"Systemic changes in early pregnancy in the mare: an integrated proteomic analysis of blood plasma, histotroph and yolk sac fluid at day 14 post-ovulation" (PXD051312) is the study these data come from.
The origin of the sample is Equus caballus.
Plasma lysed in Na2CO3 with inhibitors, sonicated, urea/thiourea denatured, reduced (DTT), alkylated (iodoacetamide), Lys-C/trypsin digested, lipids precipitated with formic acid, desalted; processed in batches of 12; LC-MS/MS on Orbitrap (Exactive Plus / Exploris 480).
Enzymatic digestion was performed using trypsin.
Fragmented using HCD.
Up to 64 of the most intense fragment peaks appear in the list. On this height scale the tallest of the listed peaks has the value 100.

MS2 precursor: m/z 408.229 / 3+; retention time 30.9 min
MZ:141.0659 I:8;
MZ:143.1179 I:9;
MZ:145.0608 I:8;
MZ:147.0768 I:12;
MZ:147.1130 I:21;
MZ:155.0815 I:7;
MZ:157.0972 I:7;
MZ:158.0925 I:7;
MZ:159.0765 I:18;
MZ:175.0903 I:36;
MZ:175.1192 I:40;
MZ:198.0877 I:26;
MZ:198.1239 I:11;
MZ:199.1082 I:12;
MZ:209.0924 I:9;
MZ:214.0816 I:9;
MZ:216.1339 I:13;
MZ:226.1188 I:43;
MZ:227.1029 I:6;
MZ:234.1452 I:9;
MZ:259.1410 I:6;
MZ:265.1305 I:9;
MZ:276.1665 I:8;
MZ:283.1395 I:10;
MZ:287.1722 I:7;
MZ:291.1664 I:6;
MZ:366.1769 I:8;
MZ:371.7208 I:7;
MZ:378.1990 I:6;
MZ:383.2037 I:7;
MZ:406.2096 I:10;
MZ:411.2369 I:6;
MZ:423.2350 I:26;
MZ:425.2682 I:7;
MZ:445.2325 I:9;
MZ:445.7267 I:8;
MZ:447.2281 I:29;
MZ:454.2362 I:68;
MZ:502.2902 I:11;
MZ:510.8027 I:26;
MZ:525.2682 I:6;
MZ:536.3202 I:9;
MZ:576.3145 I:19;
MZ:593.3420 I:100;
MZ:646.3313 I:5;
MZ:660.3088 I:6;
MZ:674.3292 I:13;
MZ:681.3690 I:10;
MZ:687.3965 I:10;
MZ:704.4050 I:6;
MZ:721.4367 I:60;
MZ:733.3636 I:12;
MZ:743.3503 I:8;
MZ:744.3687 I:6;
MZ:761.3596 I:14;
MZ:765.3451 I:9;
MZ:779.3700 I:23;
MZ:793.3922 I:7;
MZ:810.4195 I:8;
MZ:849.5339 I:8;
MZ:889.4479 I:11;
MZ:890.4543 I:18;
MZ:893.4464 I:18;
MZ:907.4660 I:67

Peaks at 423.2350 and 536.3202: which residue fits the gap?
gap=113.0852; residue=leucine or isoleucine (L/I); residue mass=113.0841

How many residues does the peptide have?
11 residues in total.

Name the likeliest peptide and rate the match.
AMGNKKGIFTR
How sure: secure
Runners-up: n/a

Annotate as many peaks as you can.
y1 +R 175.1192 | y2 +T 276.1665 | y3 +F 423.2350 | y4 +I 536.3202 | y5 +G 593.3420 | y6 +K 721.4367 | y7 +K 849.5339 | y7(2+) 425.2682 | y9(2+) +GN 510.8027 | y1-NH3 158.0925 | y2-NH3 259.1410 | y3-NH3 406.2096 | y6-NH3 704.4050 | y9-NH3(2+) 502.2902 | a2 175.0903
Probable co-eluting peptide: ASGIPDRFSGSK, 3+, precursor 407.88. Ions: y1 147.1130 | b2 159.0765 | y2 234.1452 | y3 291.1664 | y4 378.1990 | y5 525.2682 | y6 681.3690 | y8 893.4464